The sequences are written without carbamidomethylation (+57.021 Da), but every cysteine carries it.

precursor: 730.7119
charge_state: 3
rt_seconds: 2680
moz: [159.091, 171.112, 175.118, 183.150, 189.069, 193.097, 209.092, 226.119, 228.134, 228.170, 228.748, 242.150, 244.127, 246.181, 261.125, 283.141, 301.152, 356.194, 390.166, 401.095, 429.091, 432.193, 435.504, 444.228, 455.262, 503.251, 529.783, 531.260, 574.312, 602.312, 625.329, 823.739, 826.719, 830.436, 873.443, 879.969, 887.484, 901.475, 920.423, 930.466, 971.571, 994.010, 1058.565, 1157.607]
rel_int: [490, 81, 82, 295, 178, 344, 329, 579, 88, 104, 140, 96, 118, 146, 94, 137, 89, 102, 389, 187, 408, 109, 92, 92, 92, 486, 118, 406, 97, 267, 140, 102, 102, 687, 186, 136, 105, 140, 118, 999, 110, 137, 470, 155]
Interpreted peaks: 159.09 imm(W), 189.07 internal GM, 226.12 b2-H2O, 228.17 y2-H2O, 244.13 b2, 246.18 y2, 261.13 internal PY, 283.14 b3-H2O, 301.15 b3, 390.17 internal PYE, 432.19 b4, 503.25 internal PYEI, 529.78 y10^2, 531.26 b5, 830.44 y15^2, 873.44 y8, 879.97 y16^2, 920.42 b8, 930.47 y9, 1058.57 y10
Candidate sequences:
1. DKGMVPYEIVKGPTGDAWVK: high
Chemical formula: C100H156N24O29S
Monoisotopic mass: 2189.1191 Da
Intensity explained: 61%
Species: Caulobacter vibrioides
Observed mass: 2189.114 Da
Order taken from the database: D1-K2, P6-E8, I9-V10, P13-W18, V19-K20

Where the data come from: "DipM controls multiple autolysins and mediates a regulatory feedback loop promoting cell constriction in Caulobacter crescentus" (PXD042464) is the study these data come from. The sample material stems from Caulobacter vibrioides. Recorded for this sample: strain: NA1000 derivative; material: cells; extract: anti-FLAG co-immunoprecipitation after formaldehyde crosslinking. The proteins were cleaved with trypsin. Instrument and fragmentation method: Q Exactive Plus, HCD.